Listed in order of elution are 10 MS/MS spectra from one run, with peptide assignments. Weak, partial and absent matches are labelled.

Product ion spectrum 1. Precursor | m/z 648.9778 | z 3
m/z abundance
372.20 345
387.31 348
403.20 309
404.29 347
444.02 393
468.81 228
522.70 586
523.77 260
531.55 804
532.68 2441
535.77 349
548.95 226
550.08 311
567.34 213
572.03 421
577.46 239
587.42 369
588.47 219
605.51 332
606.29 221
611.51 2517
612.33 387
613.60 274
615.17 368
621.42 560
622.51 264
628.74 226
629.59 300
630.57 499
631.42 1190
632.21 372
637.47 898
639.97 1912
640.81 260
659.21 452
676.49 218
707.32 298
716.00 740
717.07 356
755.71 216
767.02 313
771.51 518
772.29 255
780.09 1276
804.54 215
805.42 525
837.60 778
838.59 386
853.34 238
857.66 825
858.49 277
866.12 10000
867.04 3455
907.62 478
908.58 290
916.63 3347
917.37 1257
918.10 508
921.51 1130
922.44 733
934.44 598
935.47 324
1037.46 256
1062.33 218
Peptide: ITGN(deam)QNGC(cam)YSYVGNIKR
Estimated confidence: about even
Not ruled out: ITGNQN(deam)GC(cam)YSYVGNIKR, less likely
Assignments for the leading candidate:
* 387.31 = b4
* 468.81 = y8^2
* 587.42 = y5
* 611.51 = y16^3
* 780.09 = y13^2
* 866.12 = y15^2
* 916.63 = y16^2

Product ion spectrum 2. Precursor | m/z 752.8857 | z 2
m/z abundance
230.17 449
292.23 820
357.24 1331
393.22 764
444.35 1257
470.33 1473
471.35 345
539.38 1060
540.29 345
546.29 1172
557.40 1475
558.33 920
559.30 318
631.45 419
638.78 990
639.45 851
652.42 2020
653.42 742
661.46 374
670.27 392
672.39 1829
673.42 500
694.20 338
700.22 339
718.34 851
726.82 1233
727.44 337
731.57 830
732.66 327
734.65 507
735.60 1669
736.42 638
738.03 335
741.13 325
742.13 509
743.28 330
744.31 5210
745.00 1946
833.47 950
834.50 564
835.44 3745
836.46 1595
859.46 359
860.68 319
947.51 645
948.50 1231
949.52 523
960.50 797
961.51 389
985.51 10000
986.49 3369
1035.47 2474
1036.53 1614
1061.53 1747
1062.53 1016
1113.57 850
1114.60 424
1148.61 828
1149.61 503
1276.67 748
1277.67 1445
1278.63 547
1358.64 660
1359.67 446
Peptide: (cam)-VAEISLYNNPEAK
Estimated confidence: more likely than not
Not ruled out: -
Assignments:
* 357.24 = b3
* 444.35 = y4
* 470.33 = b4
* 471.35 = b4 isotope
* 539.38 = b5-18
* 557.40 = b5
* 558.33 = y5
* 559.30 = y5 isotope
* 639.45 = y11^2
* 652.42 = b6-18
* 670.27 = b6
* 672.39 = y6
* 673.42 = y6 isotope
* 744.31 = precursor-18^2
* 833.47 = b7
* 834.50 = b7 isotope
* 835.44 = y7
* 836.46 = y7 isotope
* 947.51 = b8
* 948.50 = y8
* 949.52 = y8 isotope
* 1035.47 = y9
* 1036.53 = y9 isotope
* 1061.53 = b9
* 1062.53 = b9 isotope
* 1148.61 = y10
* 1149.61 = y10 isotope
* 1277.67 = y11
* 1278.63 = y11 isotope
* 1358.64 = b12
* 1359.67 = b12 isotope

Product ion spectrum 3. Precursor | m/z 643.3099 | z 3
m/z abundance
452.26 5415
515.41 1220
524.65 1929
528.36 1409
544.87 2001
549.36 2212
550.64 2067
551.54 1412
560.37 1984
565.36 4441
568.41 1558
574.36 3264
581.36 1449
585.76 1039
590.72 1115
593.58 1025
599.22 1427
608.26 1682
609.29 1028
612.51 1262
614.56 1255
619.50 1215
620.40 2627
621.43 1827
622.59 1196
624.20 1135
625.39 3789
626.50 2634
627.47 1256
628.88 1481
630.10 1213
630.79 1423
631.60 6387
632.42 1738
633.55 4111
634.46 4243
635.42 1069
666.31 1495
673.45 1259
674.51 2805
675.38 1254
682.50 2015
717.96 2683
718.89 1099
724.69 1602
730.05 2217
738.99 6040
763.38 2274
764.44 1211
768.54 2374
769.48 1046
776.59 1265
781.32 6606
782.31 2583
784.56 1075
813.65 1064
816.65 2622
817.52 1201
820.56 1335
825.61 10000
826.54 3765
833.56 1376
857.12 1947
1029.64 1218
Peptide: KC(pam)FVAPDDTVDTIYNR
Estimated confidence: more likely than not
Not ruled out: -
Assignments:
* 452.26 = y3
* 549.36 = b4
* 565.36 = y4
* 574.36 = b10^2
* 620.40 = b5
* 631.60 = b11^2
* 666.31 = y5
* 682.50 = b12^2
* 738.99 = b13^2
* 763.38 = y6-18
* 781.32 = y6
* 782.31 = y6 isotope
* 813.65 = y14^2
* 820.56 = b14^2

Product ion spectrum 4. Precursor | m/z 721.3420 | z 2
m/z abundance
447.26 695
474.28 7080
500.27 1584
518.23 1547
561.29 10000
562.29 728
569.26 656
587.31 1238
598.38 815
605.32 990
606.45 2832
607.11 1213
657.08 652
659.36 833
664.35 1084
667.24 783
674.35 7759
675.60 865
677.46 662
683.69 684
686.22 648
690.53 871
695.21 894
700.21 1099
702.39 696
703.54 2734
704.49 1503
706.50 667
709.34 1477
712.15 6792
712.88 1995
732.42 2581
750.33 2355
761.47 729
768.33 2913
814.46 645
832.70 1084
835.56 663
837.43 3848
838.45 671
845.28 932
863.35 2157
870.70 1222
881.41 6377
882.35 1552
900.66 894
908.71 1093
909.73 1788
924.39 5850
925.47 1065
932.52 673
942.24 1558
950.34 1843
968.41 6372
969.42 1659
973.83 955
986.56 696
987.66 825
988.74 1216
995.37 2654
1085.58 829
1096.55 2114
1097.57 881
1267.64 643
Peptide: N(deam)MVTASYISPAMR
Estimated confidence: almost certain
Not ruled out: -
Molecular formula: C61H100N16O20S2 | Bonds covered: 9 of 12
Assignments:
* 447.26 = b4
* 474.28 = y4
* 500.27 = b5-18
* 518.23 = b5
* 561.29 = y5
* 562.29 = y5 isotope
* 587.31 = b6-18
* 598.38 = y11^2
* 605.32 = b6
* 674.35 = y6
* 712.15 = precursor-18^2
* 750.33 = b7-18
* 768.33 = b7
* 837.43 = y7
* 838.45 = y7 isotope
* 863.35 = b8-18
* 881.41 = b8
* 882.35 = b8 isotope
* 924.39 = y8
* 925.47 = y8 isotope
* 950.34 = b9-18
* 968.41 = b9
* 969.42 = b9 isotope
* 995.37 = y9
* 1096.55 = y10
* 1097.57 = y10 isotope
* 1267.64 = b12

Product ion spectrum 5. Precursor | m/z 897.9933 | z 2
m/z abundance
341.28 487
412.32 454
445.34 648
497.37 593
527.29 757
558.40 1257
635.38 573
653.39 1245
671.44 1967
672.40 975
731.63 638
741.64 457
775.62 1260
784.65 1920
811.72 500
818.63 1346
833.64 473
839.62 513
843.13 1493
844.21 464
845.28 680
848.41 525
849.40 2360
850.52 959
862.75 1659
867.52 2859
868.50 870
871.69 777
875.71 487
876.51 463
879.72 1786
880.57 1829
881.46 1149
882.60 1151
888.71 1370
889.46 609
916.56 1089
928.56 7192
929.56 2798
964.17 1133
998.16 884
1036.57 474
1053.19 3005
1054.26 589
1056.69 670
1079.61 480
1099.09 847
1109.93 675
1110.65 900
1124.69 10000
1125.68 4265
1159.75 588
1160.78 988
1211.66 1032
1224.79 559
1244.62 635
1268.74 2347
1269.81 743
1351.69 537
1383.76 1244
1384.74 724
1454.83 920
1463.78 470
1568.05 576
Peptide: VQLADGSPVPC(pam)VLLANK
Estimated confidence: more likely than not
Not ruled out: -
Assignments:
* 341.28 = b3
* 412.32 = b4
* 445.34 = y4
* 527.29 = b5
* 558.40 = y5
* 653.39 = b7-18
* 671.44 = b7
* 672.40 = b7 isotope
* 775.62 = y15-18^2
* 784.65 = y15^2
* 848.41 = y16^2
* 849.40 = b9-18
* 850.52 = b9-18 isotope
* 867.52 = b9
* 868.50 = b9 isotope
* 928.56 = y8
* 929.56 = y8 isotope
* 1124.69 = y10
* 1125.68 = y10 isotope
* 1211.66 = y11
* 1268.74 = y12
* 1269.81 = y12 isotope
* 1383.76 = y13
* 1384.74 = y13 isotope
* 1454.83 = y14
* 1463.78 = b14

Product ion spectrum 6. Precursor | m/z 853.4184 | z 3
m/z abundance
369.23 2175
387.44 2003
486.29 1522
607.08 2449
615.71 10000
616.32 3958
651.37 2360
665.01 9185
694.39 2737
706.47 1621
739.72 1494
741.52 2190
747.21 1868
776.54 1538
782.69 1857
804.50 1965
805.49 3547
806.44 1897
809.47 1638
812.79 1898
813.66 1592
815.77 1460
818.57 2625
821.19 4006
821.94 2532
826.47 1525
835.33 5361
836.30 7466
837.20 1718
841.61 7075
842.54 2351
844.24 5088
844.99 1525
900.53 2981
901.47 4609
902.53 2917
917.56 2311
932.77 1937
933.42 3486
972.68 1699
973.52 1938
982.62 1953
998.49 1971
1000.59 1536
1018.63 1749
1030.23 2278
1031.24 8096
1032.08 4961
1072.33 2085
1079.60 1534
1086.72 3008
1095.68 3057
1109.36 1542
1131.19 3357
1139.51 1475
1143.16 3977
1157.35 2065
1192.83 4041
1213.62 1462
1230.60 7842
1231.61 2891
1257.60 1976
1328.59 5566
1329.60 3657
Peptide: SPIAPEVFNC(pam)QAPDTGNMEVIVR
Estimated confidence: more likely than not
Not ruled out: -
Assignments:
* 369.23 = b4
* 387.44 = y3
* 486.29 = y4
* 615.71 = y11^2
* 651.37 = y12^2
* 665.01 = b12^2
* 694.39 = b7
* 821.19 = b15^2
* 841.61 = b8
* 842.54 = b8 isotope
* 900.53 = y8-17
* 917.56 = y8
* 933.42 = y16^2
* 972.68 = b18^2
* 982.62 = y17^2
* 1000.59 = y9-18
* 1018.63 = y9
* 1086.72 = b20^2
* 1095.68 = y19^2
* 1131.19 = y20^2
* 1143.16 = b21^2
* 1192.83 = b22^2
* 1230.60 = y11
* 1231.61 = y11 isotope
* 1257.60 = b11
* 1328.59 = b12
* 1329.60 = b12 isotope

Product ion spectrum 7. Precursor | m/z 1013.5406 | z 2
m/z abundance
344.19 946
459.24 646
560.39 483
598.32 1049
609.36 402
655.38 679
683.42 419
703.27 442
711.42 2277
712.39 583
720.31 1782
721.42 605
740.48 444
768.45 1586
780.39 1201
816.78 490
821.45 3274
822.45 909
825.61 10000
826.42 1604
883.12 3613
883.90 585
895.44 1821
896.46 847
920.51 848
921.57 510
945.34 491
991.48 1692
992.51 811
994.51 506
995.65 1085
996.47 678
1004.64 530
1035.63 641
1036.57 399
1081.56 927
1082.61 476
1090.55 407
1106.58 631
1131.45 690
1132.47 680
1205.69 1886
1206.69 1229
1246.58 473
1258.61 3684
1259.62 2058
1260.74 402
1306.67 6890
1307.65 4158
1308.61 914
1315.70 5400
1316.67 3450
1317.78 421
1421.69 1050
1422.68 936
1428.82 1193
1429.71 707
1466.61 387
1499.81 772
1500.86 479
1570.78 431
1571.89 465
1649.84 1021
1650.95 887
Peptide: C(pam)PALAAIGPAVAVPDYASLR
Estimated confidence: more likely than not
Not ruled out: -
Assignments:
* 598.32 = b6
* 609.36 = y5
* 683.42 = a7
* 711.42 = b7
* 712.39 = b7 isotope
* 740.48 = a8
* 768.45 = b8
* 821.45 = y7
* 822.45 = y7 isotope
* 920.51 = y8
* 921.57 = y8 isotope
* 991.48 = y9
* 992.51 = y9 isotope
* 1004.64 = precursor-18^2
* 1035.63 = b11
* 1036.57 = b11 isotope
* 1090.55 = y10
* 1106.58 = b12
* 1205.69 = b13
* 1206.69 = b13 isotope
* 1258.61 = y12
* 1259.62 = y12 isotope
* 1315.70 = y13
* 1316.67 = y13 isotope
* 1428.82 = y14
* 1429.71 = y14 isotope
* 1499.81 = y15
* 1500.86 = y15 isotope
* 1570.78 = y16
* 1571.89 = y16 isotope

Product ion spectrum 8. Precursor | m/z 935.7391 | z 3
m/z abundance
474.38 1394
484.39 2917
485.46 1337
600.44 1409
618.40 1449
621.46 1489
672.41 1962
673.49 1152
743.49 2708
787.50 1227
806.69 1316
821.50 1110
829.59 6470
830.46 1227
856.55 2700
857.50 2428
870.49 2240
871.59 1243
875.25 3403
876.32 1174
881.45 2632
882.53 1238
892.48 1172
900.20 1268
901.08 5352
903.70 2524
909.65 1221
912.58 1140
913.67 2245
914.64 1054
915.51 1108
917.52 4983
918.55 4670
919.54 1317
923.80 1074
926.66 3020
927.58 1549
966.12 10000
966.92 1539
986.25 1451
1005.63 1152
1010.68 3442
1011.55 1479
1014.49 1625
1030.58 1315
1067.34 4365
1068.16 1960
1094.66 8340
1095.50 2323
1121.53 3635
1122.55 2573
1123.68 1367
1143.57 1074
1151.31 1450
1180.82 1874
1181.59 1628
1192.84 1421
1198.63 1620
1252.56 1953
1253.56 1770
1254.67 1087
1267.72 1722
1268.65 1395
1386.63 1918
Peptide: TVC(cam)GSLPC(cam)PPYEN(deam)GEYVSC(cam)IVC(cam)SR
Estimated confidence: more likely than not
Not ruled out: -
Assignments:
* 618.40 = b6
* 672.41 = b12-18^2
* 787.50 = y13^2
* 875.25 = b8
* 876.32 = b8 isotope
* 881.45 = y7
* 882.53 = y7 isotope
* 913.67 = b16^2
* 917.52 = y15^2
* 966.12 = y16^2
* 1094.66 = y18^2
* 1143.57 = y9
* 1151.31 = y19^2
* 1192.84 = b21^2

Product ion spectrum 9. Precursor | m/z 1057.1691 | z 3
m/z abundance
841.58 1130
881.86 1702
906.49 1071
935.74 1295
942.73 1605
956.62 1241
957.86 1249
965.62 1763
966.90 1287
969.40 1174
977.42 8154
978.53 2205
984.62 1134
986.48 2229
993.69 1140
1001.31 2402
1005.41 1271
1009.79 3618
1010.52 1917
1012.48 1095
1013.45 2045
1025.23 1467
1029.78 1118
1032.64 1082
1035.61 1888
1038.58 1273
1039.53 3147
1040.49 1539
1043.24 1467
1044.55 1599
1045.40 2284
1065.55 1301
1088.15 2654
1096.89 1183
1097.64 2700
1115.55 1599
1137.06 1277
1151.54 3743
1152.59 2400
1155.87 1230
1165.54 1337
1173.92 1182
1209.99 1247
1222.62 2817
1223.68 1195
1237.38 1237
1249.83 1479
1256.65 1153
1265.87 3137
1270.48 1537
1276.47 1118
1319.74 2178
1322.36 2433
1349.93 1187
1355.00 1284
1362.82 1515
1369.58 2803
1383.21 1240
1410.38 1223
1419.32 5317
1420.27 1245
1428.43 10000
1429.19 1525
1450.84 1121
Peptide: unidentified

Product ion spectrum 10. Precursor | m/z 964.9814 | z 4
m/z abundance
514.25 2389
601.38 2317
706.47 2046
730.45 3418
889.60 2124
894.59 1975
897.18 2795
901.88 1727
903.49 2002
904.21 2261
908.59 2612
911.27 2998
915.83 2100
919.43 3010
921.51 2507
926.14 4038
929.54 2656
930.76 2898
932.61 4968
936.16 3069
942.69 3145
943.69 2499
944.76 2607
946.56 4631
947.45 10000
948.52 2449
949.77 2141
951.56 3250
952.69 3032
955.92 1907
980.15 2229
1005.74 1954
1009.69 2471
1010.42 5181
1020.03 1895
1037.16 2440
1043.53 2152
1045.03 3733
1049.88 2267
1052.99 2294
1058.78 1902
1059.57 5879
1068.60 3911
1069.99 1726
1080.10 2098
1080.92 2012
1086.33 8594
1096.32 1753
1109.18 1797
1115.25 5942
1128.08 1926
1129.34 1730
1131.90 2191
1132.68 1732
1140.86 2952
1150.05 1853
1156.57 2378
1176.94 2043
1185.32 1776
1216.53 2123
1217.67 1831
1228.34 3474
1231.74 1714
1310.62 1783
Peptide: LLVAHEATHTMGFAAEIAATVQSEC(cam)FLNLESPIER selected as M+1
Estimated confidence: more likely than not
Not ruled out: -
Assignments:
* 514.25 = y4
* 601.38 = y5
* 730.45 = y6
* 897.18 = b17^2
* 932.61 = b18^2
* 1009.69 = b20-18^2
* 1115.25 = b31^3
* 1228.34 = b34^3

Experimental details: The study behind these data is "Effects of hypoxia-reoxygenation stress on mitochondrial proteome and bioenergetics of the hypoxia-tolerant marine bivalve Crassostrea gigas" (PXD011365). The sample material stems from Magallana gigas. Conditions of this sample: material: gill mitochondria; extract: phosphoprotein-enriched mitochondrial proteins. The digesting enzyme was trypsin. Note that fragmentation was by CID. Low-resolution MS/MS; allow 0.5 m/z on fragment masses.